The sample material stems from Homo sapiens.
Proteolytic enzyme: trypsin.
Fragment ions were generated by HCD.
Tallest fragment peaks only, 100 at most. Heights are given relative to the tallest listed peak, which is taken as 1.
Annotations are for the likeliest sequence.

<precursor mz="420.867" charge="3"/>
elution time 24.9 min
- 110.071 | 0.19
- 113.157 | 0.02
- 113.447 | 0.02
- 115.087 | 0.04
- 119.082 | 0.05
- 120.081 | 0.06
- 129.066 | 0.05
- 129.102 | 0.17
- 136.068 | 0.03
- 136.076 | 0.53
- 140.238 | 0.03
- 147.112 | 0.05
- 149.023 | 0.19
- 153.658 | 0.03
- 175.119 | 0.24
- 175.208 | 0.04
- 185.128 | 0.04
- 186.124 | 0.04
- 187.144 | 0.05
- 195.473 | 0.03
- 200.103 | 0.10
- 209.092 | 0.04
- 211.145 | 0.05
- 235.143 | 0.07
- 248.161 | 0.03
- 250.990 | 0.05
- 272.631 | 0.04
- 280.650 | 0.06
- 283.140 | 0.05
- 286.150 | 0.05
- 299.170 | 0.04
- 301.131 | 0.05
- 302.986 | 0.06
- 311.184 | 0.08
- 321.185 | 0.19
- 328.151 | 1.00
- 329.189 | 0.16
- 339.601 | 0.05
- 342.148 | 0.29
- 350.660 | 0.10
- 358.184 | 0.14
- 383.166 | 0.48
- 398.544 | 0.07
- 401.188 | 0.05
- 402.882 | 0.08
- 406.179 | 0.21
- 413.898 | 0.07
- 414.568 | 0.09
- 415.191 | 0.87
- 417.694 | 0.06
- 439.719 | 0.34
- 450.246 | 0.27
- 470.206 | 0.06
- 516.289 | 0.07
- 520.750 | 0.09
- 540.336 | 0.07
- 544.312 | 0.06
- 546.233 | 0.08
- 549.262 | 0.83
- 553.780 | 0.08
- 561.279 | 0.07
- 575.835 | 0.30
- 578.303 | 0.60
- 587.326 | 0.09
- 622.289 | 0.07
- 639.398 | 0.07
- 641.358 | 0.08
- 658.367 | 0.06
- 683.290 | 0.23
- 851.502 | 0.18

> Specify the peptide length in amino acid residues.
9 residues in total.

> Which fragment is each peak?
175.119 [y1]; 450.246 [y3]; 578.303 [y4]; 358.184 [y5^2+]; 439.719 [y6^2+]; 383.166 [b3]; 546.233 [b4]; 683.290 [b5]; 342.148 [b5^2+]; 406.179 [b6^2+]; 470.206 [b7^2+]; 561.279 [y4-17]; 415.191 [parent-17^3+]; 301.131 [internal-YH]; 110.071 [imm(H)]; 120.081 [imm(F)]; 136.076 [imm(Y)]

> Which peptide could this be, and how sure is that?
(pyro)-QRDYHQQFR (0.99)

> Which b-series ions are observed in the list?
b3, b4, b5, b6 and b7.

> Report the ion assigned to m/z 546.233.
Ion: b4. m/z: 546.233. Corresponds to the first 4 residues (QRDY), charge 1+.